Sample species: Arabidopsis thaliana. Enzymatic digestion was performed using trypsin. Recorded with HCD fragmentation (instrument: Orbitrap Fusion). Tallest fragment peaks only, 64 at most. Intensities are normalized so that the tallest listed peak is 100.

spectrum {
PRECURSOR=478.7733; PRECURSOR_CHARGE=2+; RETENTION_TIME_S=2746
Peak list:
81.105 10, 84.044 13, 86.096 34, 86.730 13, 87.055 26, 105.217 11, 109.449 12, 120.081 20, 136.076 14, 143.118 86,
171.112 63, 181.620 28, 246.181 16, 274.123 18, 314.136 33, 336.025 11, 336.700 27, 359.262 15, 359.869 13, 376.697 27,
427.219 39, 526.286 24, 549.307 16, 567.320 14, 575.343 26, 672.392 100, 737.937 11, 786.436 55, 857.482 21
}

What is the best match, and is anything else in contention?
VANPTDLVK (0.99)

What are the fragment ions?
| m/z | ion |
|---|---|
| 246.181 | y2 |
| 359.262 | y3 |
| 575.343 | y5 |
| 672.392 | y6 |
| 336.700 | y6^2 |
| 786.436 | y7 |
| 171.112 | b2 |
| 143.118 | a2 |
| 314.136 | int(PTD) |
| 427.219 | int(PTDL) |
| 526.286 | int(PTDLV) |
| 86.096 | imm L/I |
| 87.055 | imm N |

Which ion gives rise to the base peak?
The ion y6 accounts for m/z 672.392: the last 6 residues (PTDLVK), charge 1+.

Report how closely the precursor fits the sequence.
theoretical_mz=478.7742; error=-1.9 ppm.

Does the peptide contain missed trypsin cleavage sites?
Missed cleavages: none.